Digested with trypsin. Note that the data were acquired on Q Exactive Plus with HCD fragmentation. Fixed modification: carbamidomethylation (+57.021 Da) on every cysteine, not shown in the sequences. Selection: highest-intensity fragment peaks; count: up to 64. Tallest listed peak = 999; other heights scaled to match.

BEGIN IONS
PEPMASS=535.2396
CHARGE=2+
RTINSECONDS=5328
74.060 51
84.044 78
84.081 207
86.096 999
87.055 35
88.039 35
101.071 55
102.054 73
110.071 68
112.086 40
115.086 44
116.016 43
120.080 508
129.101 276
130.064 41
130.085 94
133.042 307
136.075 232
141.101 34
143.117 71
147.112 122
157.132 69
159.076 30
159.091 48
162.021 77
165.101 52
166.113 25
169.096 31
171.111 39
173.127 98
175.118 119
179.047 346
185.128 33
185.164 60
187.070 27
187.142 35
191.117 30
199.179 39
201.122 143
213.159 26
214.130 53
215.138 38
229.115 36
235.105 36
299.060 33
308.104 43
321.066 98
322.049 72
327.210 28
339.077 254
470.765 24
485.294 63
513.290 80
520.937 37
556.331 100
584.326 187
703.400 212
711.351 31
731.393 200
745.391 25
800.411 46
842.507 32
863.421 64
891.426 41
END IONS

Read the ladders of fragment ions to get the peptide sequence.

Precursor m/z 535.2396, charge 2+, neutral mass 1068.465 Da.

b ladder (N-terminus first), start = proton (1.007):
b2 214.130: +213.123 = perhaps G + R, or N + V (order unknown)
b3 327.210: +113.080 = L/I
b4 513.290: +186.080 = W
b5 584.326: +71.036 = A
b6 731.393: +147.067 = F
b7 891.426: +160.033 = C(+57.02)
Spacing between the final b ion and MH+ minus water: 160.04 = C(+57.02)

What the steps support is [213.123]LWAFCC; they leave the rest open. Each L may be isoleucine.

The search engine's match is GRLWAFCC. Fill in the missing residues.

Gap 213.123 -> GR (213.123)
Peptide mass: 1068.463 Da (calculated).

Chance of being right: 0.99
Explained peaks: {"imm L/I": 86.096, "imm F": 120.080, "y1": 179.047, "imm C(cam)": 133.042, "y2": 339.077, "a6": 703.400, "b6": 731.393, "b5": 584.326, "a5": 556.331, "y2-H2O": 321.066, "b4": 513.290, "a4": 485.294, "b2": 214.130, "imm W": 159.091, "FC internal": 308.104, "b7": 891.426, "imm R-NH3": 112.086, "b3": 327.210}